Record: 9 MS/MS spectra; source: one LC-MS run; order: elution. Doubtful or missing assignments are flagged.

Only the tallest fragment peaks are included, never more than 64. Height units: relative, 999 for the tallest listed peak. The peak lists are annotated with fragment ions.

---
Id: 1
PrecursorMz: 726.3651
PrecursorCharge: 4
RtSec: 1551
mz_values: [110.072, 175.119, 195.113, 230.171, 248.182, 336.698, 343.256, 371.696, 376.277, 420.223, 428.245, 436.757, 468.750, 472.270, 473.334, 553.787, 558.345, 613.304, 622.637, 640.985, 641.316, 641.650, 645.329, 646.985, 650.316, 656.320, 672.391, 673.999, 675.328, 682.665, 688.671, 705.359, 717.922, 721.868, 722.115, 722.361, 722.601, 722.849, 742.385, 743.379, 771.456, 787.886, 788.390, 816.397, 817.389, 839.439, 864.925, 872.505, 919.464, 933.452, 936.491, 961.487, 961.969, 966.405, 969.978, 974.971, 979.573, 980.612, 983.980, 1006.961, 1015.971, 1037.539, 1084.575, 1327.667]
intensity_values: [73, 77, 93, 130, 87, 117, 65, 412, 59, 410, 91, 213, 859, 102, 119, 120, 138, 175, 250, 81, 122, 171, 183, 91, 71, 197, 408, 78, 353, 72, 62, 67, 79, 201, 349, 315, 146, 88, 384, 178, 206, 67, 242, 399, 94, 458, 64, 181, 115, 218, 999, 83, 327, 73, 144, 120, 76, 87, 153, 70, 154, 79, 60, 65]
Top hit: unidentified

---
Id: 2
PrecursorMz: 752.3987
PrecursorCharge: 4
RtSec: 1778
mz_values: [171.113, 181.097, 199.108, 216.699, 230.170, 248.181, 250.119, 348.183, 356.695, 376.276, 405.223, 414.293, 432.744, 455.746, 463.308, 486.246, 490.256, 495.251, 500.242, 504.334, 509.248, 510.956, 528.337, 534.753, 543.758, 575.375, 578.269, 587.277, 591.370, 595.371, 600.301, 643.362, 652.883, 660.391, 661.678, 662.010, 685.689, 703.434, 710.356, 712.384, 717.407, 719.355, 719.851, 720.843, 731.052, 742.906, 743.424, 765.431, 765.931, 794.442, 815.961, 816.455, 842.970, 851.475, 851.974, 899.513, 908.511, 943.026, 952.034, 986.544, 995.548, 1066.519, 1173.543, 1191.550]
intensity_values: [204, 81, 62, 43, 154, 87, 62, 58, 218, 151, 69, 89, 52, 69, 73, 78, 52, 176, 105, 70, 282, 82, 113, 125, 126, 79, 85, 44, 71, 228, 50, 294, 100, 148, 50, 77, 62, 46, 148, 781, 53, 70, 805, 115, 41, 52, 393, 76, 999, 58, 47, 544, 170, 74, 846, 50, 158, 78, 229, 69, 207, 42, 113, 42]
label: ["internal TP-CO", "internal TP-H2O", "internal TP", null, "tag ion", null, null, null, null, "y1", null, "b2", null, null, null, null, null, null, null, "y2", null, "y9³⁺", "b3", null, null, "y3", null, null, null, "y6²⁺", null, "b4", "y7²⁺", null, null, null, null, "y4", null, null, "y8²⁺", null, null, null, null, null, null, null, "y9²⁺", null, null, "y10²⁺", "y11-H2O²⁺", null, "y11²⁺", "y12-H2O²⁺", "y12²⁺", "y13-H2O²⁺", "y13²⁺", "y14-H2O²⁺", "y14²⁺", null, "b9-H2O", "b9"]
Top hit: [+229.1629]-AINDC[+57.0215]P[+15.9949]TSSLATPEDK[+229.1629]EQAQK[+229.1629]
Confidence in the match: moderate
Other candidates: n/a

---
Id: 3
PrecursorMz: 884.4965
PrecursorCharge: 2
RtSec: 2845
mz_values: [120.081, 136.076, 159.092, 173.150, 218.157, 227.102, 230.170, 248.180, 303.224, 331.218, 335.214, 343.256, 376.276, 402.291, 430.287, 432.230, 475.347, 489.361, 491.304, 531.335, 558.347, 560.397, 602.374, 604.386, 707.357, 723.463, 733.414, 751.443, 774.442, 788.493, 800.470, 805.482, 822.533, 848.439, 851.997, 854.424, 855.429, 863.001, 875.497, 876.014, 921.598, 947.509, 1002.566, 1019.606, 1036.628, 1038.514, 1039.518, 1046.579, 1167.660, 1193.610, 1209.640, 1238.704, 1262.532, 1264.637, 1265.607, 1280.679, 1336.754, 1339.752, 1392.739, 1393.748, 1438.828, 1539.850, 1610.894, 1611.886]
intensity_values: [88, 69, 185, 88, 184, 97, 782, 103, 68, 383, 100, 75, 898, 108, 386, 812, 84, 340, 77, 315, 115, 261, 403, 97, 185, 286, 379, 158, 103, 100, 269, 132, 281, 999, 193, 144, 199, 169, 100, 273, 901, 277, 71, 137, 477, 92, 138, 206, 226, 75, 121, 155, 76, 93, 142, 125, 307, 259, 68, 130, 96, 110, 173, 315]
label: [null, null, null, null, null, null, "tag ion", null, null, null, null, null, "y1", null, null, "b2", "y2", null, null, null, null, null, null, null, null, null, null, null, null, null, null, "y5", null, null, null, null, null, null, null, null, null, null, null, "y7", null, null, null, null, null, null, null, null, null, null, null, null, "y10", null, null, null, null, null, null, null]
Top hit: [+229.1629]-SN[+0.9840]SMVTLGC[+57.0215]LVK[+229.1629]
Confidence in the match: very weak
Other candidates: n/a

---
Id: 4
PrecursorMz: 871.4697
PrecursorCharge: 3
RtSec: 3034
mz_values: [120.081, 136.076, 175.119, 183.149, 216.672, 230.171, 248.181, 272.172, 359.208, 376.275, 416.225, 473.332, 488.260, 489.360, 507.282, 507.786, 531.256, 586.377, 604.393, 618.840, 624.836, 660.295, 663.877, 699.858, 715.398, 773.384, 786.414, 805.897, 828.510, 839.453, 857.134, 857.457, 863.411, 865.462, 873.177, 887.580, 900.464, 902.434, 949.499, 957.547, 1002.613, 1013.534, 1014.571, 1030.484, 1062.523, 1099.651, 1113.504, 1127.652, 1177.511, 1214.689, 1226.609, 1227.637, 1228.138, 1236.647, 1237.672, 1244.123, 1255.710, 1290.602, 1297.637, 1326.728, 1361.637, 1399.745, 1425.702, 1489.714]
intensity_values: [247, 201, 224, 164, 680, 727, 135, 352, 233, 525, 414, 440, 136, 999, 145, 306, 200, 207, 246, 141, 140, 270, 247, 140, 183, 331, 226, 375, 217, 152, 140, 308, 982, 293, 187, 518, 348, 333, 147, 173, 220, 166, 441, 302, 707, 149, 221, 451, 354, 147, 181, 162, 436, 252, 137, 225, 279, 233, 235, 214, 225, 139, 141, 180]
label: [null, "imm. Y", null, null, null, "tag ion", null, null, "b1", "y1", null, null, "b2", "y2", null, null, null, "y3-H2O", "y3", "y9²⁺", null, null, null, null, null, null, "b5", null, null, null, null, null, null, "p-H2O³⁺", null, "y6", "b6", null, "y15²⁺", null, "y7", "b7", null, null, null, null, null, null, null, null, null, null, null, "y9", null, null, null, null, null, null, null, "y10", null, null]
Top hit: [+229.1629]-EENIANIVTYPDDGLIDLK[+229.1629] plus a sodium ion in place of a proton (+21.982 Da), site not determined
Confidence in the match: strong
Other candidates: n/a

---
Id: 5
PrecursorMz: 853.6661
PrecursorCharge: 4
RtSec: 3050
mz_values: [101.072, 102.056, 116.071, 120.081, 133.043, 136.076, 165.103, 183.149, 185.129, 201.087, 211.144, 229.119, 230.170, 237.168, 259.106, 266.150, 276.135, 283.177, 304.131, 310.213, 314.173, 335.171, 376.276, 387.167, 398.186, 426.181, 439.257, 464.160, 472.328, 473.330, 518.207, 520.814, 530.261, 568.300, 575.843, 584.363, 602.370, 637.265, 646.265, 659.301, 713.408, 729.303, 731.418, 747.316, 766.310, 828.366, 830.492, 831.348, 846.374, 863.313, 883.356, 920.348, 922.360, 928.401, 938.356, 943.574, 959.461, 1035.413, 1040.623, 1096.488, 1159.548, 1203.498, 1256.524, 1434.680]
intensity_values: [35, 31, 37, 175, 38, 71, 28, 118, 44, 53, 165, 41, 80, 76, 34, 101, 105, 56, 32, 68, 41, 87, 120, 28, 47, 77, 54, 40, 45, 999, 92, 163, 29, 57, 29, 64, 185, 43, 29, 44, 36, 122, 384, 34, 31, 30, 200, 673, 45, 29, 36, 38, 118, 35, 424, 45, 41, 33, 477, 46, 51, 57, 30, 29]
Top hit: not identified

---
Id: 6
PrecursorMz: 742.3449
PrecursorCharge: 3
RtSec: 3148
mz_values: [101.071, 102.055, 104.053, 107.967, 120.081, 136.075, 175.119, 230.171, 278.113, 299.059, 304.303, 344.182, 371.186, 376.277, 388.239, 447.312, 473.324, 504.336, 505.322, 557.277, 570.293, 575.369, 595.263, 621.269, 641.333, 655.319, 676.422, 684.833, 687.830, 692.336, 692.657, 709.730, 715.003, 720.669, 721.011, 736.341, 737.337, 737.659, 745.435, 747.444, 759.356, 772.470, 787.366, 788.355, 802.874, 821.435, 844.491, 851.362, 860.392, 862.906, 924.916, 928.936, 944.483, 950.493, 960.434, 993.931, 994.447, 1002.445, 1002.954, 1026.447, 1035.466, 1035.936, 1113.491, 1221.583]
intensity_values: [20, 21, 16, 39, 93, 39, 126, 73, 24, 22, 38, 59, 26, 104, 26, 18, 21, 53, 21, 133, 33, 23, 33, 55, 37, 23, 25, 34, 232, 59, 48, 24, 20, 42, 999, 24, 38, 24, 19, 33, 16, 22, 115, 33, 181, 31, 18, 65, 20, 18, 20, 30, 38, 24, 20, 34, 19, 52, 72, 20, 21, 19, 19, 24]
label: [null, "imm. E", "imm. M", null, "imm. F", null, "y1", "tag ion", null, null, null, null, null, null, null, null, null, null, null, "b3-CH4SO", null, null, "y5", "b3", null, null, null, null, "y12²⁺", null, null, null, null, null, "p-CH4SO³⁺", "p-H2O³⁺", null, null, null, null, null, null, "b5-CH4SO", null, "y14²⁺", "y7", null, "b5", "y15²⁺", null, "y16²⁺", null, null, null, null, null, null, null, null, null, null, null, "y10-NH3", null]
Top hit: [+229.1629]-M[+15.9949]EDTEPFSAELLSAMMR, carrying a sodium ion in place of a proton (+21.982 Da) at an undetermined site
Confidence in the match: weak
Other candidates: n/a

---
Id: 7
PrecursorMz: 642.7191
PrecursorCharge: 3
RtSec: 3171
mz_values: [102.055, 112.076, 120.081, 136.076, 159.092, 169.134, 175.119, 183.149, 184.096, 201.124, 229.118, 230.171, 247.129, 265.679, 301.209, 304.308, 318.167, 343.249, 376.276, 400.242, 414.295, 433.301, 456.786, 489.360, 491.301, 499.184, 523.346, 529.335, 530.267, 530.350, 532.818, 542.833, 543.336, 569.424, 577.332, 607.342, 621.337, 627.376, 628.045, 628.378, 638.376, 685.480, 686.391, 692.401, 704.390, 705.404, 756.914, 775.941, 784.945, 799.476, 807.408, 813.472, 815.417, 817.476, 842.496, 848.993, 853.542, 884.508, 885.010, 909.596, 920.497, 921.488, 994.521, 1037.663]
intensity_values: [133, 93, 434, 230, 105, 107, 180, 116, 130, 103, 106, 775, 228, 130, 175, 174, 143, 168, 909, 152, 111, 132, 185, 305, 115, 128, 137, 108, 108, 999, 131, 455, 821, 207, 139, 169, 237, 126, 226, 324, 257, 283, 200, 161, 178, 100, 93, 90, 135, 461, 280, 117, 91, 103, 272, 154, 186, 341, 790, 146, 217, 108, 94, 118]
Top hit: not identified

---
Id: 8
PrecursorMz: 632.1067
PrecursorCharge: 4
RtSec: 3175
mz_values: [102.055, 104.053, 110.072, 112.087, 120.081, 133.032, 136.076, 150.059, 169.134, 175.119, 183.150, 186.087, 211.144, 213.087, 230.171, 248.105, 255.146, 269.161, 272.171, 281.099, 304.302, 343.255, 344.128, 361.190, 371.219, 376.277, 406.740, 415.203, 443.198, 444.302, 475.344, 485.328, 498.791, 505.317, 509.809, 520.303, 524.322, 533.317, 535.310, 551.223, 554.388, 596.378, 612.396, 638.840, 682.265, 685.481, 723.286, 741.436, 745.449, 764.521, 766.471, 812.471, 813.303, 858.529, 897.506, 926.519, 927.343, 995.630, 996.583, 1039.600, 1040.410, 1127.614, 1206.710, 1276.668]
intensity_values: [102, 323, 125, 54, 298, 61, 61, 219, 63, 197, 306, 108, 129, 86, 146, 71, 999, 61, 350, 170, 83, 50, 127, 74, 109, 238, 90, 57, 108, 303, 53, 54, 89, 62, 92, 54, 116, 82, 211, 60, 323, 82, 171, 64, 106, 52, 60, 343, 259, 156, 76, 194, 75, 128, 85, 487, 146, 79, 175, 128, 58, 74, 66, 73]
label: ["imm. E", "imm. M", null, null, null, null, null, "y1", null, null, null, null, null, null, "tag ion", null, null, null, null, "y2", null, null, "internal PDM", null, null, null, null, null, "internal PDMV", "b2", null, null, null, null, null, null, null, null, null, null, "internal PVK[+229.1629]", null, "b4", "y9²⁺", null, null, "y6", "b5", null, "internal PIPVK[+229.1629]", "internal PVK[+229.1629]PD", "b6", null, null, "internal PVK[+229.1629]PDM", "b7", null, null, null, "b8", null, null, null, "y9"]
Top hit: [+229.1629]-TIPAEANIPIPVK[+229.1629]PDMVMM
Confidence in the match: very strong
Other candidates: n/a
Modified residues: a TMT 6/10/11-plex tag on the N-terminus and a TMT 6/10/11-plex tag on K13 | Protein: Peptidylglycine alpha-amidating monooxygenase (Pam, P14925) | Protein's organism: Rattus norvegicus | Peptide ends: one end was not made by the enzyme

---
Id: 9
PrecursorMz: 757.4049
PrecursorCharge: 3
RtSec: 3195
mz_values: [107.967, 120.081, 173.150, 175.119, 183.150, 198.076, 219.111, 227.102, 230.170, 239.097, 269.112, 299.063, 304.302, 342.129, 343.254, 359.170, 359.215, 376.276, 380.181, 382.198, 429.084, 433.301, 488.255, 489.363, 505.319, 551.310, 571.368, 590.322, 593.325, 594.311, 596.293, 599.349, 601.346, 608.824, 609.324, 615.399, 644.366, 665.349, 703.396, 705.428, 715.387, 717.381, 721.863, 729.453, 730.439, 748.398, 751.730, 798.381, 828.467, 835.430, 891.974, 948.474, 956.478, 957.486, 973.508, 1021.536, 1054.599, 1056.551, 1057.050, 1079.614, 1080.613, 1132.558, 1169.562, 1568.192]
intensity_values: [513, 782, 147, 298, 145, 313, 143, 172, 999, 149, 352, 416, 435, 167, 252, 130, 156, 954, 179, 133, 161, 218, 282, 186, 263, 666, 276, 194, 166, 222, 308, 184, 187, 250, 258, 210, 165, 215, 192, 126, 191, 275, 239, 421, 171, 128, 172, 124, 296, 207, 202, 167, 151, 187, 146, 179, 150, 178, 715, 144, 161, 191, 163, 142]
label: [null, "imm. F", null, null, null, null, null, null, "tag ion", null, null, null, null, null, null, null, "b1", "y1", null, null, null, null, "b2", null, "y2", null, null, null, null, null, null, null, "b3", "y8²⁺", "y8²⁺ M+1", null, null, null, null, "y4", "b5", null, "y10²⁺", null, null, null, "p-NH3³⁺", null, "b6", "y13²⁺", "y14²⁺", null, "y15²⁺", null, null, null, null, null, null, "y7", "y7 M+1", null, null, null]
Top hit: [+229.1629]-EELGGLPEDFLNSLEK[+229.1629] with a sodium ion in place of a proton (+21.982 Da); the site is not settled
Confidence in the match: strong
Other candidates: n/a
Protein: Thimet oligopeptidase (Thop1, P24155) | Protein's organism: Rattus norvegicus

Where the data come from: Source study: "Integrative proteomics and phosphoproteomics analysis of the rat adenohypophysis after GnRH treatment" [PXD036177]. organism=Rattus norvegicus. The sample: material: adenohypophysis; multiplexed conditions: negative control and GnRH (gonadorelin) treated. Protease for the digest: trypsin. Mass spectrometer Q Exactive HF, fragmentation HCD.